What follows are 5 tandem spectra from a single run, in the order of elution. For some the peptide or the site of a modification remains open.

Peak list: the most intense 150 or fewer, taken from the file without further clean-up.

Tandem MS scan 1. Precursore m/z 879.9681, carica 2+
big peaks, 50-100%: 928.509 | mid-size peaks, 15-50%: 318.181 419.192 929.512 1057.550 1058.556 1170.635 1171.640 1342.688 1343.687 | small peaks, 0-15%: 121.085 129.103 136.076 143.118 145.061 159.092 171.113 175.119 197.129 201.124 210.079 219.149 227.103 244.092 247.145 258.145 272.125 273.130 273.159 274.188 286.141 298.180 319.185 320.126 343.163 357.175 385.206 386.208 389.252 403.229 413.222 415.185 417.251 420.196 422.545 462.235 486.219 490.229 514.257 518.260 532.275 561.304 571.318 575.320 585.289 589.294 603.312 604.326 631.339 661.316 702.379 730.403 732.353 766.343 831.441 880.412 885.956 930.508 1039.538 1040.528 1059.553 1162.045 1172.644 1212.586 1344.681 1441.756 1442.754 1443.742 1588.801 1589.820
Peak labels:
175.119,y1
274.188,y2
403.229,y3
518.260,y4
631.339,y5
730.403,y6
831.441,y7
928.509,y8
1057.550,y9
1170.635,y10
1342.688,y11
1441.756,y12
1588.801,y13
171.113,b2
318.181,b3
417.251,b4
589.294,b5
702.379,b6
1039.538,y9-H2O
1040.528,y9-NH3
143.118,a2
389.252,a4
561.304,a5
201.124,int. TV
219.149,int. VF-CO
227.103,int. EP
247.145,int. VF
258.145,int. D[Carbamidomethyl]L-CO
272.125,int. VD[Carbamidomethyl]
286.141,int. D[Carbamidomethyl]L
385.206,int. VD[Carbamidomethyl]L
415.185,int. D[Carbamidomethyl]LE
419.192,int. FVD[Carbamidomethyl]
532.275,int. FVD[Carbamidomethyl]L
273.130,int. VD[Carbamidomethyl] isotope
319.185,b3 isotope
386.208,int. VD[Carbamidomethyl]L isotope
420.196,int. FVD[Carbamidomethyl] isotope
929.512,y8 isotope
930.508,y8 2nd isotope
1058.556,y9 isotope
1059.553,y9 2nd isotope
1171.640,y10 isotope
1172.644,y10 2nd isotope
1343.687,y11 isotope
1344.681,y11 2nd isotope
1442.754,y12 isotope
Interpretation: AVFVD[Carbamidomethyl]LEPTVIDEVR
Confidence in the match: 0.90
Alternatives: none found

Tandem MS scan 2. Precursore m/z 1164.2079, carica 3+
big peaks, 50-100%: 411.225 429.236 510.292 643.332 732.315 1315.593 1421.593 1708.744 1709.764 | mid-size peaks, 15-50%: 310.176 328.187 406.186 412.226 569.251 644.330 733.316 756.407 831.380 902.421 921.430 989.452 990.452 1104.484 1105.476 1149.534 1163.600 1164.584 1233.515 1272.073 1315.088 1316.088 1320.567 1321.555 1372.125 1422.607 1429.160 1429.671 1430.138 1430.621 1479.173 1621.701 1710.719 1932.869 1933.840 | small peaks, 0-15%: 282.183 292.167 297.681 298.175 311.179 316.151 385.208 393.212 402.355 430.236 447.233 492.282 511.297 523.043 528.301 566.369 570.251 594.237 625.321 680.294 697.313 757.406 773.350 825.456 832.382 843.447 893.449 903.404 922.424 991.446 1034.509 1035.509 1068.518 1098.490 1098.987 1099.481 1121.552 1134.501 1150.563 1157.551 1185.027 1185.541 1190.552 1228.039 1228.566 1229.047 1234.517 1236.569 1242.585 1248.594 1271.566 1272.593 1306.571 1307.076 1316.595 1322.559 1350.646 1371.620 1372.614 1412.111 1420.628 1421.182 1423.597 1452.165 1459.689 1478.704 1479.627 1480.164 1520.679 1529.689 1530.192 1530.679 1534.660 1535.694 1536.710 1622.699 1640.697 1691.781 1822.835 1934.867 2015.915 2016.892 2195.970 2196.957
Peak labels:
406.186,y3
569.251,y4
732.315,y5
831.380,y6
902.421,y7
989.452,y8
1104.484,y9
1233.515,y10
1320.567,y11
1421.593,y12
1621.701,y14
328.187,b3
429.236,b4
528.301,b5
643.332,b6
1035.509,b19^2+
310.176,b3-H2O
411.225,b4-H2O
510.292,b5-H2O
625.321,b6-H2O
1350.646,b13-NH3
1242.585,b23-H2O^2+
1371.620,b26-NH3^2+
316.151,int. TVD
311.179,b3-H2O isotope
412.226,b4-H2O isotope
430.236,b4 isotope
511.297,b5-H2O isotope
570.251,y4 isotope
644.330,b6 isotope
733.316,y5 isotope
832.382,y6 isotope
990.452,y8 isotope
991.446,y8 2nd isotope
1234.517,y10 isotope
1372.125,b26-NH3^2+ isotope
1422.607,y12 isotope
1622.699,y14 isotope
Interpretation: [Acetyl]-ATLTVDKSSSTAYM[Oxidation]QLNSLTSEDSAVYYC[Carbamidomethyl]AR
Confidence in the match: 0.90
Alternatives: none found

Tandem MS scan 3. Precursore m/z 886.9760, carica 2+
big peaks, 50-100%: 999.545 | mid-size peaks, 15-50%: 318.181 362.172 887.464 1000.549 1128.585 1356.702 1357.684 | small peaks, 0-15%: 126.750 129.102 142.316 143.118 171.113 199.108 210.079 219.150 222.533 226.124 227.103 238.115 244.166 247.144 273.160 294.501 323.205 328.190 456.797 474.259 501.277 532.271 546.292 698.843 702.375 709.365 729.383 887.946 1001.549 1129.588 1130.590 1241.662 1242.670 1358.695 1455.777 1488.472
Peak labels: no assignments
Interpretation: unidentified

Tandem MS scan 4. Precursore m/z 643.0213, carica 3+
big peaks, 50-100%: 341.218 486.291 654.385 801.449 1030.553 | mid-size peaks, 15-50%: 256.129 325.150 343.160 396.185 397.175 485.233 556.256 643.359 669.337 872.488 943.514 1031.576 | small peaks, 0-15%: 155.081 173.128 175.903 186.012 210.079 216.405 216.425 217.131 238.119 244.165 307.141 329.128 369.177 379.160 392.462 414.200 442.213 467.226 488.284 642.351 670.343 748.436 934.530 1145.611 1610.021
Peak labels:
244.165,y2
341.218,y3
488.284,y4
748.436,y6
934.530,y8
1031.576,y9
1145.611,y11
329.128,b3
442.213,b4
556.256,b5
669.337,b6
670.343,b6 isotope
Interpretation: C[Carbamidomethyl]PALNLLGGPSVFIFPPK
Confidence in the match: 0.75
Alternatives: other, 0.25

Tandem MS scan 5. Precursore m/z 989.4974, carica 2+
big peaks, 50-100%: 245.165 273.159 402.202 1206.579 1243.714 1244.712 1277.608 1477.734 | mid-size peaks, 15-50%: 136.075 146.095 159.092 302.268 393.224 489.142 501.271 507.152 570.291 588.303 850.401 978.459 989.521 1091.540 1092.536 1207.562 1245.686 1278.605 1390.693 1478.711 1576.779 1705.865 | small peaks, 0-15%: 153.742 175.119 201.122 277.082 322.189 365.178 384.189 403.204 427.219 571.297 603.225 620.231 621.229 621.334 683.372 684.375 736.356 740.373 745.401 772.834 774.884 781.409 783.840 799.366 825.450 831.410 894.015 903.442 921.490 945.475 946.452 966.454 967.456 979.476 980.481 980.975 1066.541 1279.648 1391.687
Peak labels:
175.119,y1
322.189,y2
393.224,y3
621.334,y5
736.356,y6
850.401,y7
978.459,y8
1091.540,y9
1206.579,y10
1277.608,y11
1390.693,y12
1477.734,y13
1576.779,y14
1705.865,y15
273.159,b2
402.202,b3
501.271,b4
588.303,b5
384.189,b3-H2O
570.291,b5-H2O
683.372,b6-H2O
245.165,a2
980.481,precursor-H2O^2+
201.122,int. SL
403.204,b3 isotope
571.297,b5-H2O isotope
684.375,b6-H2O isotope
980.975,precursor-H2O^2+ isotope
1092.536,y9 isotope
1278.605,y11 isotope
1391.687,y12 isotope
Interpretation: [Delta:H(2)C(2)]-VFEVSLADLQNDEVAFR
Confidence in the match: 0.85
Alternatives: other, 0.15

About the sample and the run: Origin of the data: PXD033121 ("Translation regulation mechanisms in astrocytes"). The sample is from Mus musculus. Protease for the digest: trypsin. Tandem mass spectra were obtained on Q Exactive HF by means of HCD fragmentation.